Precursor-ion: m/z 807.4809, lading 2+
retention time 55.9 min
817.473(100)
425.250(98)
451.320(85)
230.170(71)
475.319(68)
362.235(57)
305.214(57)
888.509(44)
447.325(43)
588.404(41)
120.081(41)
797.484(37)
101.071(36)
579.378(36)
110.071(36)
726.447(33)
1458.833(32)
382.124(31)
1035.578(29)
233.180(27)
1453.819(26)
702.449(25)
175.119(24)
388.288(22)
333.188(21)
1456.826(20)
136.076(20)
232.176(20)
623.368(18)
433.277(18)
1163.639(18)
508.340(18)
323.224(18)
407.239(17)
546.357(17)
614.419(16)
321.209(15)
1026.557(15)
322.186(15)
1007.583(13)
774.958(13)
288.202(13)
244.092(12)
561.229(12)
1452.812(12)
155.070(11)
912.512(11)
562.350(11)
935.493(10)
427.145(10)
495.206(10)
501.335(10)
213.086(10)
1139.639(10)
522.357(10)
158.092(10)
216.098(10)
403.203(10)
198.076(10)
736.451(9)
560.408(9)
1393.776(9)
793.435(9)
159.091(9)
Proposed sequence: [TMTpro]-GLLNDAFQK[TMTpro]
Chance of being right: 0.99
Could also be: none in contention
Modified residues: a TMTpro tag on the N-terminus and a TMTpro tag on K9
Chemical formula: C61[13C]14H122N14[15N]4O20
Precursor mass error: +2.4 ppm
Bond coverage: 8 of 8
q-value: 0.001
Protein match: Bifunctional epoxide hydrolase 2 (EPHX2, P34913)
Protein positions: 35-43
Organism: Homo sapiens
Annotated peaks:
817.473(100) = b5
425.250(98) = none
451.320(85) = y1
230.170(71) = none
475.319(68) = b2
362.235(57) = b1
305.214(57) = intact tag
888.509(44) = b6
447.325(43) = a2
588.404(41) = b3
120.081(41) = F immonium
797.484(37) = y4
101.071(36) = Q immonium
579.378(36) = y2
110.071(36) = none
726.447(33) = y3
1458.833(32) = none
382.124(31) = none
1035.578(29) = b7
233.180(27) = none
1453.819(26) = none
702.449(25) = b4
175.119(24) = none
388.288(22) = none
333.188(21) = none
1456.826(20) = none
136.076(20) = none
232.176(20) = none
623.368(18) = none
433.277(18) = none
1163.639(18) = b8
508.340(18) = none
323.224(18) = none
407.239(17) = none
546.357(17) = none
614.419(16) = none
321.209(15) = none
1026.557(15) = y6
322.186(15) = none
1007.583(13) = a7
774.958(13) = none
288.202(13) = none
244.092(12) = none
561.229(12) = none
1452.812(12) = none
155.070(11) = none
912.512(11) = y5
562.350(11) = y2-NH3
935.493(10) = none
427.145(10) = none
495.206(10) = none
501.335(10) = none
213.086(10) = none
1139.639(10) = y7
522.357(10) = none
158.092(10) = none
216.098(10) = none
403.203(10) = none
198.076(10) = none
736.451(9) = none
560.408(9) = a3
1393.776(9) = none
793.435(9) = none
159.091(9) = none

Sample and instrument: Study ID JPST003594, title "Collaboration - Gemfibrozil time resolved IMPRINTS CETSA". The origin of the sample is Homo sapiens. Sample details: strain: PC3; fraction: 17. Protein digestion was performed with trypsin. The instrument in this experiment was Q Exactive; ions were fragmented by HCD.